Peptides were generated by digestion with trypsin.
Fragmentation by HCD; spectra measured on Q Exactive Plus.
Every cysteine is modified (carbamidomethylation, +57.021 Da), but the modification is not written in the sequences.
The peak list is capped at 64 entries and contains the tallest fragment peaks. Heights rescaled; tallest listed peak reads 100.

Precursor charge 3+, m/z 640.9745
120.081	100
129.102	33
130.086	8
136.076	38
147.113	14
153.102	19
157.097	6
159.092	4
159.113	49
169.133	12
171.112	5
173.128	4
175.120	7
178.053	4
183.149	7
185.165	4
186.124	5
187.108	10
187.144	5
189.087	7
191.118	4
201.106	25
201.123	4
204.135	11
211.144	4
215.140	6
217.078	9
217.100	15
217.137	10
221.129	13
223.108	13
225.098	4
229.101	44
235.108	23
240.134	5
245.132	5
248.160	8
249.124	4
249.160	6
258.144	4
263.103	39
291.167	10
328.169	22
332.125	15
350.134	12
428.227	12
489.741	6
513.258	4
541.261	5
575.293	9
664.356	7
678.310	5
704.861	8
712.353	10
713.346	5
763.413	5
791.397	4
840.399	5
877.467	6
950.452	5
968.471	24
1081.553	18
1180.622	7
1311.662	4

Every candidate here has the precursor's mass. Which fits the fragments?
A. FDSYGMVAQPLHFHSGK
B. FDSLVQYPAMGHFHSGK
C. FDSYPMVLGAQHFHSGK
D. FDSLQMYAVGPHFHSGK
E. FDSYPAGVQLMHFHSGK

Best fit: C
The counts of b and y ions that match are 9 for A, 9 for B, 13 for C, 8 for D and 10 for E.

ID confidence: near certain
Interpreted peaks: imm. F at 120.081 | y1-H2O at 129.102 | y1-NH3 at 130.086 | imm. Y at 136.076 | y1 at 147.113 | int LG at 171.112 | y2-H2O at 186.124 | y2-NH3 at 187.108 | int PM-CO at 201.106 | y2 at 204.135 | int HS at 225.098 | int PM at 229.101 | a2 at 235.108 | b2 at 263.103 | y3 at 291.167 | int PMV at 328.169 | b3-H2O at 332.125 | b3 at 350.134 | y4 at 428.227 | y5 at 575.293 | y13++ at 704.861 | y6 at 712.353 | y9-H2O at 950.452 | y9 at 968.471 | y10 at 1081.553 | y11 at 1180.622 | y12 at 1311.662